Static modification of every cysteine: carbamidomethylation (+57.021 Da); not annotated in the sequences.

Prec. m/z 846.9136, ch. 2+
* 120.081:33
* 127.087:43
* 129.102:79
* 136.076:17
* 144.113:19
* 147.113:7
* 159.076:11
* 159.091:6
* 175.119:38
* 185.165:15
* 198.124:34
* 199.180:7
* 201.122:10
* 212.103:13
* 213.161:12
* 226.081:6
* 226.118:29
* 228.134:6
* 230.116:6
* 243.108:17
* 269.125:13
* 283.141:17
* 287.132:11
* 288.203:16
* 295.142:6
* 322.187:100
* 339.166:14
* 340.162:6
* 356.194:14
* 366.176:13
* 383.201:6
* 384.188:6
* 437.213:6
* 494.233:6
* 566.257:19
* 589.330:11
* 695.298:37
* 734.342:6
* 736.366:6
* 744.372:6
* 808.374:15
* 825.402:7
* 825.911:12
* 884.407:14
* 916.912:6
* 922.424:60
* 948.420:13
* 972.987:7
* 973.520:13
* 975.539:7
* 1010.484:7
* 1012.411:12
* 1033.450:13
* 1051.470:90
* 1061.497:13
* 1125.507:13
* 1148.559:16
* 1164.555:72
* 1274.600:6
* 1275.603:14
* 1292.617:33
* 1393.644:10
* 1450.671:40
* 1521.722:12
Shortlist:
1) K(carb)AGTQIENIEEDFR 55%
2) (carb)-KAGTQIENIEEDFR 35%
Same sequence; the site is what is uncertain.
Protein: F-actin cross-linking protein (DPMN_090261, A0A9D4KXE1); Protein positions: 46-59; Protein's organism: Dreissena polymorpha; Precursor neutral mass: 1691.813 Da
Fragment assignments for the first candidate:
ion	m/z
imm F	120.081
a1	144.113
internal GT	159.076
y1	175.119
b2-NH3	226.118
internal NI	228.134
internal GTQ-H2O	269.125
b3-NH3	283.141
internal GTQ	287.132
y2	322.187
b4-H2O	383.201
b4-NH3	384.188
y3	437.213
y4	566.257
y5	695.298
y6	808.374
y7	922.424
y8-H2O	1033.450
y8	1051.470
y9	1164.555
y10-H2O	1274.600
y10	1292.617
y12	1450.671
y13	1521.722

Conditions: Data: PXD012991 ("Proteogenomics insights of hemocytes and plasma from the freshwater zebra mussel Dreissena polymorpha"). Organism: Dreissena polymorpha. Digestion was done with trypsin. The data come from Q Exactive.